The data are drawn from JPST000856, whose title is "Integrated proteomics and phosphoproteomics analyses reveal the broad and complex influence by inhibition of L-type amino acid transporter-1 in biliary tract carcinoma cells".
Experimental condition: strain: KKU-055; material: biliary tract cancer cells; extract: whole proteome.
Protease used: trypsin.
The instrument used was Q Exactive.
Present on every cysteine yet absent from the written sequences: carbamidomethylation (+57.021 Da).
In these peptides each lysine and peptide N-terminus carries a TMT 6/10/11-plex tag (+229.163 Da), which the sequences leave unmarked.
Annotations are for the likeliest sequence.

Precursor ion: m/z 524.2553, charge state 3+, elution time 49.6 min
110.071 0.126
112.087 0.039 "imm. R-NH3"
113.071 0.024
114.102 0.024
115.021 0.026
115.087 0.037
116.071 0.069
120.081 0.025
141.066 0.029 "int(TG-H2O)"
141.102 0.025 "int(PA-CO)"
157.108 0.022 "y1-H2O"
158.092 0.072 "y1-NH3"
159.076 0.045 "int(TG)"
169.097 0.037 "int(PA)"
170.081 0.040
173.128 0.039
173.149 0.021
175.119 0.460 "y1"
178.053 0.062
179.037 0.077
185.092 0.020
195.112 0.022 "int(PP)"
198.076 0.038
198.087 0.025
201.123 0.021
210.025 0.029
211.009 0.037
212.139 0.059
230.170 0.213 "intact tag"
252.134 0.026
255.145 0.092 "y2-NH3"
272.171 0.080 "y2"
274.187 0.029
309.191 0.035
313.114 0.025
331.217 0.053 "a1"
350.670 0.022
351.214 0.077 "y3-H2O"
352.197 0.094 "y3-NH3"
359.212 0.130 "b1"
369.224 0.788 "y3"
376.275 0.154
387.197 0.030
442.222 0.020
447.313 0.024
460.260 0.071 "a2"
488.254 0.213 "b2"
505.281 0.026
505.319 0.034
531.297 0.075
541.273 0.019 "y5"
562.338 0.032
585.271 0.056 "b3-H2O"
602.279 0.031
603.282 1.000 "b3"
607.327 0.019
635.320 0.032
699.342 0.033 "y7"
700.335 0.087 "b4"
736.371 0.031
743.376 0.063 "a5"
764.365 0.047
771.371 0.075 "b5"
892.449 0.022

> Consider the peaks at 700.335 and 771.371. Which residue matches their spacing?
Delta = 71.036; match: alanine (A) (residue mass 71.037).

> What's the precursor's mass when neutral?
1569.744 Da [(m/z − 1.00728) × 3].

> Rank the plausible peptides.
1. EEDPATGTGDPPR (prob. 99%)